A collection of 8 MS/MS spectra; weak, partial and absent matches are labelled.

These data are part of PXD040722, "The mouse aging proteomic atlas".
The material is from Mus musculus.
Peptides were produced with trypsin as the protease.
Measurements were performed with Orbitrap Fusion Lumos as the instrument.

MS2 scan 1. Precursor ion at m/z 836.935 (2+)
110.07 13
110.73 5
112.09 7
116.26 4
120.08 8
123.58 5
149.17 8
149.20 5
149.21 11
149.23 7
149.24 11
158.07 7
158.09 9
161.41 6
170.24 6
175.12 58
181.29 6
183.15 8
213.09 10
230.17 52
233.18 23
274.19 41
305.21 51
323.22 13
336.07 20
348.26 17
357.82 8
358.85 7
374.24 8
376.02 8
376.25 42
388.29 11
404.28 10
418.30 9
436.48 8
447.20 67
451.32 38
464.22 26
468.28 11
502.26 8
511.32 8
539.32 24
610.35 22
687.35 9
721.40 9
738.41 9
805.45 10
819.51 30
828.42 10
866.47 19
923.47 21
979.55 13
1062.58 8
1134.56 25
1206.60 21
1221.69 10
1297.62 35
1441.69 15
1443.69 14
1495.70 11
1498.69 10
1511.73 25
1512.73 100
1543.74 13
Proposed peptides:
1) (+304.21)-AYAQQLTEW(+31.99)AR: 90%
Mods: a TMTpro tag on the N-terminus and dioxidation on W9
Protein: Protein kinase C and casein kinase substrate in neurons protein 2 (Pacsin2, Q9WVE8)
Neutral mass: 1671.855 Da
Fragment annotation: 175.12 is y1; 464.22 is y3; 1134.56 is y9; 1297.62 is y10; 376.25 is b1; 539.32 is b2; 610.35 is b3; 738.41 is b4; 866.47 is b5; 979.55 is b6; 158.09 is y1-NH3; 447.20 is y3-NH3; 1062.58 is b7-H2O; 348.26 is a1; 511.32 is a2; 828.42 is prec-NH3^2+; 112.09 is R-NH3 immonium; 305.21 is cleaved tag

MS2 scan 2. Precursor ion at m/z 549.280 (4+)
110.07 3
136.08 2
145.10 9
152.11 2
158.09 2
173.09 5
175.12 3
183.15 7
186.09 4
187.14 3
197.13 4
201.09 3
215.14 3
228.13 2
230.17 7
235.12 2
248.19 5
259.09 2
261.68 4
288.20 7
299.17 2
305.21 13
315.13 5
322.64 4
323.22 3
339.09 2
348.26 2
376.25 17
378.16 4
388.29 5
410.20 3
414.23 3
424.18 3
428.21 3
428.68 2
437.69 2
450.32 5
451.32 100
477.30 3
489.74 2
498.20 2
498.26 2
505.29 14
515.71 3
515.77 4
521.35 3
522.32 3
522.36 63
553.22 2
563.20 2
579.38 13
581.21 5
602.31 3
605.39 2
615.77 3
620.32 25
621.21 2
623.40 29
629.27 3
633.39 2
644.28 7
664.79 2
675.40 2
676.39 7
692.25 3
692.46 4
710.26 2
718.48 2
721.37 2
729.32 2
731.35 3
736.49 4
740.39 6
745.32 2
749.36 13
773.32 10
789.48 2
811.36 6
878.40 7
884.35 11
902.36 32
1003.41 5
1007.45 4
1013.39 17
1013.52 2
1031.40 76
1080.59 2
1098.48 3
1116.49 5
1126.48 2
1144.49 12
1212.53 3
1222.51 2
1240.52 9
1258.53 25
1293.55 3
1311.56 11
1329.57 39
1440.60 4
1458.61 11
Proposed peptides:
1) (+304.21)-AEDEEEINAELTAK(+304.21) with an aluminium ion in place of three protons (+23.958 Da) (unlocalised): 90%
Neutral mass: 2193.091 Da
Fragment annotation: 451.32 is y1; 522.36 is y2; 261.68 is y2^2+; 623.40 is y3; 736.49 is y4; 376.25 is b1; 505.29 is b2; 644.28 is b3; 773.32 is b4; 902.36 is b5; 1031.40 is b6; 1144.49 is b7; 1258.53 is b8; 1329.57 is b9; 1458.61 is b10; 605.39 is y3-H2O; 718.48 is y4-H2O; 884.35 is b5-H2O; 1013.39 is b6-H2O; 1126.48 is b7-H2O; 1240.52 is b8-H2O; 1311.56 is b9-H2O; 1440.60 is b10-H2O; 348.26 is a1; 477.30 is a2; 745.32 is a4; 1003.41 is a6; 1116.49 is a7; 145.10 is internal-TA-CO; 158.09 is internal-NA-CO; 173.09 is internal-TA; 186.09 is internal-NA; 187.14 is internal-LT-CO; 197.13 is internal-LT-H2O; 201.09 is internal-AE; 215.14 is internal-LT; 228.13 is internal-IN; 259.09 is internal-EE; 299.17 is internal-INA; 315.13 is internal-NAE; 428.21 is internal-EINA; 305.21 is cleaved tag

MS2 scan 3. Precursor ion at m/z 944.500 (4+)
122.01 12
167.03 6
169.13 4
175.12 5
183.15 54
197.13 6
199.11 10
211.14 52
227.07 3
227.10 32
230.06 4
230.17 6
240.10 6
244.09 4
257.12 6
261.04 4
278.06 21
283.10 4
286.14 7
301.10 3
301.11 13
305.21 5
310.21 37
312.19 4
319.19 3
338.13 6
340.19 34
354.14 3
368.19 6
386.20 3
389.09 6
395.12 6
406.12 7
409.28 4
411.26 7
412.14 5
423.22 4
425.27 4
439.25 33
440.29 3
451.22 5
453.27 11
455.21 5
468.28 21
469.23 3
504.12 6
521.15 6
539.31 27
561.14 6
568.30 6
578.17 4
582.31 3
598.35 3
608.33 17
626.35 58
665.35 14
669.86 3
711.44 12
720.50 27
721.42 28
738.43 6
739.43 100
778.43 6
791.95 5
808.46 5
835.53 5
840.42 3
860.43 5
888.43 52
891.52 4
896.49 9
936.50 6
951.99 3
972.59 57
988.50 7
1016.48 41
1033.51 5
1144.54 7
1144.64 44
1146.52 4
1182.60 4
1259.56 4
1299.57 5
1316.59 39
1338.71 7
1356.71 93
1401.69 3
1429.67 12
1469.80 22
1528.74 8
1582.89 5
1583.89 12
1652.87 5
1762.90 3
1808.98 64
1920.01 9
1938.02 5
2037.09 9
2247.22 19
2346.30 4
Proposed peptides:
1) [+304.2071]-YASIC[+45.9877]QQN[+0.9840]GIVPIVEPEILPDGDHDLK[+304.2071]R: 90%
Neutral mass: 3773.971 Da
Fragment annotation: 175.12 is y1; 720.50 is y3; 835.53 is y4; 972.59 is y5; 1144.64 is y7; 1356.71 is y9; 1469.80 is y10; 1582.89 is y11; 791.95 is y11^2+; 1808.98 is y13; 1938.02 is y14; 2037.09 is y15; 2247.22 is y17; 2346.30 is y18; 468.28 is b1; 539.31 is b2; 626.35 is b3; 739.43 is b4; 888.43 is b5; 1016.48 is b6; 1144.54 is b7; 1259.56 is b8; 1316.59 is b9; 1429.67 is b10; 1528.74 is b11; 1338.71 is y9-H2O; 669.86 is y9-H2O^2+; 1920.01 is y14-H2O; 608.33 is b3-H2O; 721.42 is b4-H2O; 1299.57 is b9-NH3; 440.29 is a1; 598.35 is a3; 711.44 is a4; 860.43 is a5; 169.13 is internal-VP-CO; 183.15 is internal-PI-CO; 197.13 is internal-VP; 199.11 is internal-EP-CO; 211.14 is internal-PI; 227.10 is internal-EP; 244.09 is internal-QN[+0.9840]; 257.12 is internal-QQ; 278.06 is internal-C[+45.9877]Q; 286.14 is internal-N[+0.9840]GI; 301.11 is internal-QN[+0.9840]G; 310.21 is internal-IVP; 340.19 is internal-PEI; 406.12 is internal-C[+45.9877]QQ; 409.28 is internal-VPIV; 439.25 is internal-PIVE; 453.27 is internal-PEIL; 455.21 is internal-VEPE; 469.23 is internal-EPEI; 521.15 is internal-C[+45.9877]QQN[+0.9840]; 665.35 is internal-PIVEPE; 305.21 is cleaved tag

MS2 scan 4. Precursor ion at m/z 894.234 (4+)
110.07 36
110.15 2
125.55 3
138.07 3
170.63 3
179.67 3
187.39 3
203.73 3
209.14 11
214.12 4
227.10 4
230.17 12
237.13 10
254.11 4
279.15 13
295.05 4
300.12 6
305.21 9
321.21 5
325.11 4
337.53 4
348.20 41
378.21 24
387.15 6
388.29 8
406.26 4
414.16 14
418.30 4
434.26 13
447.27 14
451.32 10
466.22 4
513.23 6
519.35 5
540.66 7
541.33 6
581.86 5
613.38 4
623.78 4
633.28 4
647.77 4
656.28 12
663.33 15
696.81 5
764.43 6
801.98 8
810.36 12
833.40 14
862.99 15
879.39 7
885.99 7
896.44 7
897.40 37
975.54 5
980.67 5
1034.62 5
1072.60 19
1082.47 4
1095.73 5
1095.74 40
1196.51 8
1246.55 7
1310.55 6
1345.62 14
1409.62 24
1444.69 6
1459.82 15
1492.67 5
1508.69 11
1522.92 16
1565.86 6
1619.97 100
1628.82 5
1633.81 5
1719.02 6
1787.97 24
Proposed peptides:
1) (+304.21)-ENDM(+15.99)SPSN(+0.98)NVVPIHVPPTTENK(+304.21)PK(+304.21): 80%
2) (+304.21)-ENDM(+15.99)SPSNN(+0.98)VVPIHVPPTTENK(+304.21)PK(+304.21): 5%
Localization is not certain.
Protein: Ras-related protein Rab-11A (Rab11a, P62492)
Neutral mass: 3572.907 Da
Fragment annotation (best match): 451.32 is y1; 980.67 is y3; 1522.92 is y8; 1619.97 is y9; 540.66 is y9^3+; 1719.02 is y10; 434.26 is b1; 663.33 is b3; 810.36 is b4; 897.40 is b5; 1196.51 is b8; 1310.55 is b9; 1409.62 is b10; 1508.69 is b11; 801.98 is y9-NH3^2+; 833.40 is b5-CH4SO; 879.39 is b5-H2O; 1246.55 is b9-CH4SO; 1345.62 is b10-CH4SO; 1444.69 is b11-CH4SO; 406.26 is a1; 300.12 is internal-PSN(+0.98); 348.20 is internal-PIH; 387.15 is internal-SPSN(+0.98); 414.16 is internal-PSN(+0.98)N; 447.27 is internal-VPIH; 513.23 is internal-PSN(+0.98)NV; 975.54 is internal-PTTENK(+304.21); 110.07 is H immonium; 305.21 is cleaved tag

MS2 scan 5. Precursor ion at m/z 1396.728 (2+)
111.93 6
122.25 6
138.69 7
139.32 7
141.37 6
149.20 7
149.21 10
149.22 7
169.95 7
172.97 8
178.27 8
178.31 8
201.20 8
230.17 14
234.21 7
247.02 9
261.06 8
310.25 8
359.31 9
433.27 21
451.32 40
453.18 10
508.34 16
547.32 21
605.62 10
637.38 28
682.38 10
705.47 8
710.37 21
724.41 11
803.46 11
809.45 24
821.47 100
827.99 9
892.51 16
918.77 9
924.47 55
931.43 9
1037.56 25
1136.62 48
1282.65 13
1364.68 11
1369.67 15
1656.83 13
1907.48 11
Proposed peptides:
1) (+304.21)-QNYVDLVSSLSSSSEAPSQ(+0.98)GK(+304.21): 99%
Mods: a TMTpro tag on the N-terminus, deamidation on Q19 and a TMTpro tag on K21
Protein: Enoyl-CoA delta isomerase 2 (Eci2, Q9WUR2)
Neutral mass: 2791.441 Da
Fragment annotation: 451.32 is y1; 508.34 is y2; 637.38 is y3; 724.41 is y4; 821.47 is y5; 892.51 is y6; 1282.65 is y10; 1369.67 is y11; 1656.83 is y14; 433.27 is b1; 547.32 is b2; 710.37 is b3; 809.45 is b4; 924.47 is b5; 1037.56 is b6; 1136.62 is b7; 803.46 is y5-H2O; 682.38 is a3

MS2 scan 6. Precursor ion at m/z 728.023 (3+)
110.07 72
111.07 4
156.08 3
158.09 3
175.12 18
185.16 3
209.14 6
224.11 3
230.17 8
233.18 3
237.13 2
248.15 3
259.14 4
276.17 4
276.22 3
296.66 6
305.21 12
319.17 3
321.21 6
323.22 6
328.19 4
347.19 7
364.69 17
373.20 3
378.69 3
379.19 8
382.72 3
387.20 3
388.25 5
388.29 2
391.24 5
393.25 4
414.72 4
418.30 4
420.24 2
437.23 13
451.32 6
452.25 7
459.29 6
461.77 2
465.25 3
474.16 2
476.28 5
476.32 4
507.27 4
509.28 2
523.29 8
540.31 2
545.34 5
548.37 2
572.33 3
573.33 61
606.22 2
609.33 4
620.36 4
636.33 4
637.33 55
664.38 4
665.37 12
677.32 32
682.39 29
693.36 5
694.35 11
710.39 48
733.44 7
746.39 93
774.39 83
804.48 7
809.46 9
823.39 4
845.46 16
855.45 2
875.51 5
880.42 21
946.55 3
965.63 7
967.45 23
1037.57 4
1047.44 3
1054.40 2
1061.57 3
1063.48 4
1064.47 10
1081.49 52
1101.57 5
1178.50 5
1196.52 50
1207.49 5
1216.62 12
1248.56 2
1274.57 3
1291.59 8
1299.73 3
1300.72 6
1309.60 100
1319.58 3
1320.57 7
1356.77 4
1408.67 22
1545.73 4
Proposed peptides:
1) (+304.21)-M(+15.99)ANHVLDNSGEW(+31.99)SLTR: 90%
Mods: a TMTpro tag on the N-terminus, oxidation on M1 and dioxidation on W12
Protein: Dephospho-CoA kinase domain-containing protein (Dcakd, Q8BHC4)
Neutral mass: 2181.047 Da
Fragment annotation: 175.12 is y1; 276.17 is y2; 476.28 is y4; 694.35 is y5; 823.39 is y6; 880.42 is y7; 967.45 is y8; 1081.49 is y9; 1196.52 is y10; 1309.60 is y11; 1408.67 is y12; 1545.73 is y13; 452.25 is b1; 523.29 is b2; 637.33 is b3; 774.39 is b4; 437.23 is b5^2+; 1101.57 is b7; 158.09 is y1-NH3; 259.14 is y2-NH3; 677.32 is y5-NH3; 1063.48 is y9-H2O; 1064.47 is y9-NH3; 1178.50 is y10-H2O; 1291.59 is y11-H2O; 459.29 is b2-CH4SO; 573.33 is b3-CH4SO; 710.39 is b4-CH4SO; 378.69 is b4-H2O^2+; 379.19 is b4-NH3^2+; 809.46 is b5-CH4SO; 855.45 is b5-H2O; 1037.57 is b7-CH4SO; 609.33 is a3; 746.39 is a4; 209.14 is internal-HV-CO; 237.13 is internal-HV; 328.19 is internal-VLD; 465.25 is internal-HVLD; 110.07 is H immonium; 305.21 is cleaved tag

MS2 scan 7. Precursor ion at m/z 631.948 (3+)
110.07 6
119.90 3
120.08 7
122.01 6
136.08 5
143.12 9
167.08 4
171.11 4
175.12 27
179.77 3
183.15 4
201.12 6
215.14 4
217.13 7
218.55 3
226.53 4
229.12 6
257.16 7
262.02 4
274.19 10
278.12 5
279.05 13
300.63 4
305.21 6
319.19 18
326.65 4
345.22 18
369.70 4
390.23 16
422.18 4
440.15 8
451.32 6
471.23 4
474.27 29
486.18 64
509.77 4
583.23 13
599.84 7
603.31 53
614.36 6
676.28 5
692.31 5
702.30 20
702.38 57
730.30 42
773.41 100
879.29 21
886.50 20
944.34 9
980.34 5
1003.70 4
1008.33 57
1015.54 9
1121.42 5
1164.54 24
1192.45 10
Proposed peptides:
1) HSM[+15.9949]NPFC[+45.9877]EIAVEEAVR: 85%
2) H[+15.9949]SMNPFC[+45.9877]EIAVEEAVR: 5%
Localization is not certain.
Neutral mass: 1892.822 Da
Fragment annotation (best match): 175.12 is y1; 274.19 is y2; 345.22 is y3; 474.27 is y4; 603.31 is y5; 702.38 is y6; 773.41 is y7; 886.50 is y8; 1015.54 is y9; 1164.54 is y10; 486.18 is b4; 583.23 is b5; 730.30 is b6; 879.29 is b7; 440.15 is b7^2+; 1008.33 is b8; 1121.42 is b9; 1192.45 is b10; 257.16 is y2-NH3; 422.18 is b4-CH4SO; 944.34 is b8-CH4SO; 702.30 is a6; 980.34 is a8; 143.12 is internal-AV-CO; 171.11 is internal-AV; 201.12 is internal-VE-CO; 229.12 is internal-VE; 279.05 is internal-C[+45.9877]E; 110.07 is H immonium; 120.08 is F immonium

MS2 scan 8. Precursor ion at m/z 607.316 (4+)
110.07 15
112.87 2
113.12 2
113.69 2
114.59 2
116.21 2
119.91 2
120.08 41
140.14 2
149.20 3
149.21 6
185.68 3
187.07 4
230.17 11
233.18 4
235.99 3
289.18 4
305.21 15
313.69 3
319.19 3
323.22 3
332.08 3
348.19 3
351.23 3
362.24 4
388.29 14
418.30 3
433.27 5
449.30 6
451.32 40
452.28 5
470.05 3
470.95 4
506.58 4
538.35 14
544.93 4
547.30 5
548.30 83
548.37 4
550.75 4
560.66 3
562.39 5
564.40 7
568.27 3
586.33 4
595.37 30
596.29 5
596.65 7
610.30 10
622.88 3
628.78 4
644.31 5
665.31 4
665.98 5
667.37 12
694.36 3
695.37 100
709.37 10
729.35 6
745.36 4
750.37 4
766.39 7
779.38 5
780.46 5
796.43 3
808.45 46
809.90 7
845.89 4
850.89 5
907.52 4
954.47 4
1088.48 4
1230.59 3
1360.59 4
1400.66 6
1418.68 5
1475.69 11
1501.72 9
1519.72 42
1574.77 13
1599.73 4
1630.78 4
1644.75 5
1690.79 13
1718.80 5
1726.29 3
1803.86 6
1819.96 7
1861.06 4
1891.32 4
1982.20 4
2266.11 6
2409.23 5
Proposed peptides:
1) (+304.21)-GADFLVTEVENGGSLGSK(+304.21) with a calcium ion in place of two protons (+37.947 Da); the site is not settled: 90%
Protein: Pyruvate kinase PKM (Pkm, P52480)
Neutral mass: 2425.235 Da
Fragment annotation: 451.32 is y1; 538.35 is y2; 595.37 is y3; 1418.68 is y11; 1519.72 is y12; 809.90 is y13^2+; 362.24 is b1; 433.27 is b2; 548.30 is b3; 695.37 is b4; 808.45 is b5; 907.52 is b6; 1718.80 is b14; 289.18 is y3-H2O^2+; 1400.66 is y11-H2O; 1501.72 is y12-H2O; 667.37 is a4; 780.46 is a5; 1690.79 is a14; 187.07 is internal-AD; 120.08 is F immonium; 305.21 is cleaved tag